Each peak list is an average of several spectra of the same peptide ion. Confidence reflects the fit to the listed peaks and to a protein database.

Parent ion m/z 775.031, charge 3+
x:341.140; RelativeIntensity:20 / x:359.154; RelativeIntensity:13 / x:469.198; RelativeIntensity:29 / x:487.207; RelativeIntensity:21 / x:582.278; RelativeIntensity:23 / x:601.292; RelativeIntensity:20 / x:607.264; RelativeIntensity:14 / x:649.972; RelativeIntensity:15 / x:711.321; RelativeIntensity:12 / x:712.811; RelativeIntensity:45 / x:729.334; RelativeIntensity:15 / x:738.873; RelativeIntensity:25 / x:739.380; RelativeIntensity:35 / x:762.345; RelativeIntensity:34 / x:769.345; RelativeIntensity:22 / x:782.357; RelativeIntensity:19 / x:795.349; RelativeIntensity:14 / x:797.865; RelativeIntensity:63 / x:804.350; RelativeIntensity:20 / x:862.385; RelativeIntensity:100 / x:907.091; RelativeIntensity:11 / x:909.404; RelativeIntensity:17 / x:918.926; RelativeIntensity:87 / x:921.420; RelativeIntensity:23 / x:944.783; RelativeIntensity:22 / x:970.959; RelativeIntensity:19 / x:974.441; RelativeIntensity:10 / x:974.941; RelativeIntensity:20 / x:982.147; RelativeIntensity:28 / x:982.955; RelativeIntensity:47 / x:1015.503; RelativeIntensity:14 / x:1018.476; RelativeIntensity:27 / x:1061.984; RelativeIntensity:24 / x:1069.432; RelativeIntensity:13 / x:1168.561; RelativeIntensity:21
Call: EASAQLEAVNQLC(+57.02)SHFEAYR, probability 99%
Formula: C99H151N29O34S
Calculated mass: 2322.0699 Da
Explained intensity: 70%
Cleavages seen: 10 of 19
Order not fixed by the main ion series: E1-A2, N10-L12, S14-R20
Explained peaks: 909.404 y7, 1069.432 y8, 712.811 y11²⁺, 762.345 y12²⁺, 797.865 y13²⁺, 862.385 y14²⁺, 918.926 y15²⁺, 982.955 y16²⁺, 1018.476 y17²⁺, 1061.984 y18²⁺, 359.154 b4, 487.207 b5, 729.334 b7, 974.441 y16-NH3²⁺, 341.140 b4-H2O, 469.198 b5-H2O, 582.278 b6-H2O, 711.321 b7-H2O, 782.357 b8-H2O, 769.345 precursor-NH3³⁺, 974.941 y16-NH3²⁺+i

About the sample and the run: The sample was sourced from Zea mays. Fragmentation used: CID.